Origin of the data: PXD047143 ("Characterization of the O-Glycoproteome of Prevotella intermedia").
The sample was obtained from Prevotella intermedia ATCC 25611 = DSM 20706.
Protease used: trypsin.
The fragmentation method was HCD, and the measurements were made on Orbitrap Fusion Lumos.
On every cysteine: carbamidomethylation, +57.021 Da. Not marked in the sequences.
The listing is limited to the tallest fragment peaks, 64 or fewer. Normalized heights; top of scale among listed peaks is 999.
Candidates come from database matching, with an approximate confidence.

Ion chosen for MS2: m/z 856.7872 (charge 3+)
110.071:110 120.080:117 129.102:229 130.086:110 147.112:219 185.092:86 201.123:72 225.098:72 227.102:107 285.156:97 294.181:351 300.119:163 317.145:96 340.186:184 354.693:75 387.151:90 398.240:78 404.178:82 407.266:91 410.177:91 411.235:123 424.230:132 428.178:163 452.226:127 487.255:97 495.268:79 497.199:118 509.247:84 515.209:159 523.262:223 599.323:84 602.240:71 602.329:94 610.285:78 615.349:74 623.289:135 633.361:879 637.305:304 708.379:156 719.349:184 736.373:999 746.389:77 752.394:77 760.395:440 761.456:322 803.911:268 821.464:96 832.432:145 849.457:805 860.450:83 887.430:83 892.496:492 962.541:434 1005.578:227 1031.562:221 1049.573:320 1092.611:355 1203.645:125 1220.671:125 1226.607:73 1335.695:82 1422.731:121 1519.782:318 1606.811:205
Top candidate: INSHANVIISPSDQSIMKPEIFK
Estimated confidence: near certain, 99%
Molecular formula: C114H186N30O35S | Calculated mass: 2567.3418 Da | Precursor mass error: -0.8 ppm | Share of listed intensity explained: 90% | Bond coverage: 18 of 22 | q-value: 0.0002 | Order taken from the database: I1-H4, P19-E20
Annotation:
- b7, 736.373
- y5, 633.361
- b8, 849.457
- y7, 892.496
- y13(2+), 760.395
- b9, 962.541
- y9, 1092.611
- y2, 294.181
- y6, 761.456
- b10, 1049.573
- y13, 1519.782
- b6, 637.305
- y14(2+), 803.911
- y1-H2O, 129.102
- y8, 1005.578
- b5, 523.262
- b10-H2O, 1031.562
- y1, 147.112
- y14, 1606.811
- internal PEI, 340.186
- b7-NH3, 719.349
- internal PSDQ, 428.178
- internal PSD, 300.119
- internal PSDQS, 515.209
- a7, 708.379
- b8-NH3, 832.432
- a4, 424.230
- b4, 452.226
- y10, 1220.671
- y10-NH3, 1203.645
- y12, 1422.731
- imm. F, 120.080
- imm. H, 110.071
- y1-NH3, 130.086
- internal PE, 227.102
- internal ANV, 285.156
- internal PEIF, 487.255
- a8, 821.464
- y10-NH3(2+), 602.329
- internal NSHA, 410.177
- y3, 407.266
- internal SPSD, 387.151
- internal SP, 185.092
- y15(2+), 860.450
- y11, 1335.695
- a5, 495.268
- internal ANVI, 398.240
- y5-H2O, 615.349
- internal SH, 225.098
- internal IS, 201.123